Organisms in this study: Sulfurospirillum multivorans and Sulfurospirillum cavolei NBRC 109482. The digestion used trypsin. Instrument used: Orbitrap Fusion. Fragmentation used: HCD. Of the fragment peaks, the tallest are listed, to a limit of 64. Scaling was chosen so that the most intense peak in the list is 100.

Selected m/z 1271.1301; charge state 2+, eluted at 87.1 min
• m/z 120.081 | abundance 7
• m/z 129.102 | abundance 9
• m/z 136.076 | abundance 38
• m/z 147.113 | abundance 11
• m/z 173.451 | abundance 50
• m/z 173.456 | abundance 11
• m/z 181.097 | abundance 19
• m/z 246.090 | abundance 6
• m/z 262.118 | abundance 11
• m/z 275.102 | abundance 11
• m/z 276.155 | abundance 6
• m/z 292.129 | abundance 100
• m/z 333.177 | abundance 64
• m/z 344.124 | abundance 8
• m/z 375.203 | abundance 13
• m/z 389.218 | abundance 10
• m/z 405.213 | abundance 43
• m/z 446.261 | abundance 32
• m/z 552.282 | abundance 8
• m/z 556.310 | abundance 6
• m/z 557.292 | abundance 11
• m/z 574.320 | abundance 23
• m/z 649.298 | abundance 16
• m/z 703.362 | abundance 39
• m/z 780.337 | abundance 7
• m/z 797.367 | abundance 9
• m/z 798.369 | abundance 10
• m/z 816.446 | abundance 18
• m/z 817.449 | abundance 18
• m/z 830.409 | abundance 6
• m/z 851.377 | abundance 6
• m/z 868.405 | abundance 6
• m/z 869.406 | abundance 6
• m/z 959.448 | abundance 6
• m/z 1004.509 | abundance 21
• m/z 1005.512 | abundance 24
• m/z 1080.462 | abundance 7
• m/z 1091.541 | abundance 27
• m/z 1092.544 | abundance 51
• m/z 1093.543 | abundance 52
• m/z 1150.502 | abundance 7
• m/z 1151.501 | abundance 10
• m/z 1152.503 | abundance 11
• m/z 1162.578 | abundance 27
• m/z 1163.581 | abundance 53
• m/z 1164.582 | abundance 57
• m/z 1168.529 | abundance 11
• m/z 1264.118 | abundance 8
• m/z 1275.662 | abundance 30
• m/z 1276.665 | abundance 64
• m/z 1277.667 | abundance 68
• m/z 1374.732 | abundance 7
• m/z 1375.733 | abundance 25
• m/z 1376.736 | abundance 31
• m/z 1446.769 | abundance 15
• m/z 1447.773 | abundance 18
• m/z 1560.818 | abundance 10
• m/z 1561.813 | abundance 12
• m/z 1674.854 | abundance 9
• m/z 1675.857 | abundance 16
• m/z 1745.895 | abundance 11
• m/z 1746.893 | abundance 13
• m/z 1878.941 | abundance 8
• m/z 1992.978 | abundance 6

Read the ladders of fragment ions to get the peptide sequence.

Neutral mass 2540.246 Da (precursor m/z 1271.1301, 2+).

The y series goes from the C-terminus, and its starting value is water plus a proton (19.018):
y1 147.113: +128.095 = K
y2 276.155: +129.042 = E
y3 333.177: +57.022 = G
y4 446.261: +113.084 = L/I
y5 574.320: +128.059 = Q
y6 703.362: +129.042 = E
y7 816.446: +113.084 = L/I
y9 1004.509: +188.063 = a gap that may be G + M, or S + T (this step gives no order)
y10 1091.541: +87.032 = S
y11 1162.578: +71.037 = A
y12 1275.662: +113.084 = L/I
y13 1374.732: +99.070 = V
Going from the last y ion to the whole peptide (MH+): 1166.52 = a gap, not read here

From a start of one proton (1.007), the b ions read from the N-terminal end:
b2 292.129: +291.122 = a gap that may be Q + Y (this step gives no order)
b3 405.213: +113.084 = L/I
b4 552.282: +147.069 = F
b6 797.367: +245.085 = a gap that may be M + N (this step gives no order)
b7 868.405: +71.038 = A

b 868.405 plus y 1374.732 differs from the neutral mass plus two protons by 299.12 = a gap, not read here

Combined: [291.122]LF[245.085]A[299.12]VLAS[188.063]LEQLGEK. These steps give only the mass of each gap. L stands for leucine or isoleucine, which have the same mass.

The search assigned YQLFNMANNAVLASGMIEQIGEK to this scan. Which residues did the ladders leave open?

291.122 = YQ (calculated 291.122)
245.085 = NM (calculated 245.083)
299.12 = NNA (calculated 299.123)
188.063 = GM (calculated 188.062)
The whole peptide comes to 2540.240 Da, against 2540.246 measured.

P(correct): 99%
Peak identities:
120.081	immonium F
129.102	y1-H2O
136.076	immonium Y
147.113	y1
246.090	int. NM
262.118	int. FN
275.102	b2-NH3
276.155	y2
292.129	b2
333.177	y3
375.203	int. LFN
389.218	int. QLF
405.213	b3
446.261	y4
552.282	b4
556.310	y5-H2O
557.292	y5-NH3
574.320	y5
649.298	b5-NH3
703.362	y6
780.337	b6-NH3
797.367	b6
816.446	y7
817.449	y7 iso1
851.377	b7-NH3
868.405	b7
869.406	b7 iso1
1004.509	y9
1005.512	y9 iso1
1091.541	y10
1150.502	b10-NH3
1151.501	b10-NH3 iso1
1152.503	b10-NH3 iso2
1162.578	y11
1275.662	y12
1374.732	y13